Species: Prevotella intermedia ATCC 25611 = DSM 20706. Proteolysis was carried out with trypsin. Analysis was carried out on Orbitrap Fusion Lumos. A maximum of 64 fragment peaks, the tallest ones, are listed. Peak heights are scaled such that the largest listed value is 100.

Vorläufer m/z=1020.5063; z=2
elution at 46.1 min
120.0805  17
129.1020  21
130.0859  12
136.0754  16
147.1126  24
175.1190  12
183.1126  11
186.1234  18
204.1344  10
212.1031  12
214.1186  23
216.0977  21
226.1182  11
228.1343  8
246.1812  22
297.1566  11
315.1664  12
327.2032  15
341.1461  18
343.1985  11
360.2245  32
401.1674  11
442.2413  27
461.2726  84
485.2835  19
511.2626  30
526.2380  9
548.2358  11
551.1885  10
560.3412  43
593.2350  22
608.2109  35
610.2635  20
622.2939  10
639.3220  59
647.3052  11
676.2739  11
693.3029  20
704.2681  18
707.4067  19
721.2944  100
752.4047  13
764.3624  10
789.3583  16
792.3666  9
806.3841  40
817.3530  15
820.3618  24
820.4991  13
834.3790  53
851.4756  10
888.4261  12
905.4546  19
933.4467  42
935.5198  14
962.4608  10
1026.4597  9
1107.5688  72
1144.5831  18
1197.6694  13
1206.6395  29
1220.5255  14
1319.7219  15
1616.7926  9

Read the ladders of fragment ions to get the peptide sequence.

The neutral mass is 2038.998 Da for the 2+ precursor at m/z 1020.5063.

In the y series, reading runs from the C-terminus and begins at water plus a proton (19.018):
y1 147.1126: +128.0948 = K
y2 246.1812: +99.0686 = V
y3 360.2245: +114.0433 = N
y4 461.2726: +101.0481 = T
y5 560.3412: +99.0686 = V
y6 707.4067: +147.0655 = F
y7 820.4991: +113.0924 = L/I
y8 935.5198: +115.0207 = D
y10 1107.5688: +172.0490 = a gap that could be D + G
y11 1206.6395: +99.0707 = V
y12 1319.7219: +113.0824 = L/I
Gap from the last y ion to MH+: 720.28 = an unresolved gap

b ions read from the N-terminal end; the starting point is a proton (1.007):
b(n) 442.2413: +441.2340 = an unresolved gap
b(n) 593.2350: +150.9937 = C(+47.98)
b(n) 721.2944: +128.0594 = Q
b(n) 834.3790: +113.0846 = L/I
b(n) 933.4467: +99.0677 = V
b(n) 1220.5255: +287.0788 = an unresolved gap

Combined: {441.2340}C[Trioxidation]QLV{172.0490}DLFVTNVK. These steps give only the mass of each gap. L stands for leucine or isoleucine, which have the same mass.

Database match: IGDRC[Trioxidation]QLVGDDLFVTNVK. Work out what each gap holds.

IGDR accounts for the 441.2340 gap (calc. 441.234).
GD accounts for the 172.0490 gap (calc. 172.048).
Whole peptide: calculated 2038.999 Da, measured 2038.998.

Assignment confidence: 90%
Fragment ions:
120.0805  immonium F
129.1020  y1-H2O
130.0859  y1-NH3
147.1126  y1
186.1234  int. NV-CO
214.1186  int. NV
216.0977  int. TN
246.1812  y2
297.1566  int. VTN-H2O
315.1664  int. VTN
343.1985  y3-NH3
360.2245  y3
401.1674  int. GDDL
442.2413  b4
461.2726  y4
551.1885  int. DRC[Trioxidation]Q
560.3412  y5
593.2350  b5
693.3029  a6
704.2681  b6-NH3
707.4067  y6
721.2944  b6
806.3841  a7
817.3530  b7-NH3
820.4991  y7
834.3790  b7
905.4546  a8
933.4467  b8
935.5198  y8
1107.5688  y10
1206.6395  y11
1220.5255  b11
1319.7219  y12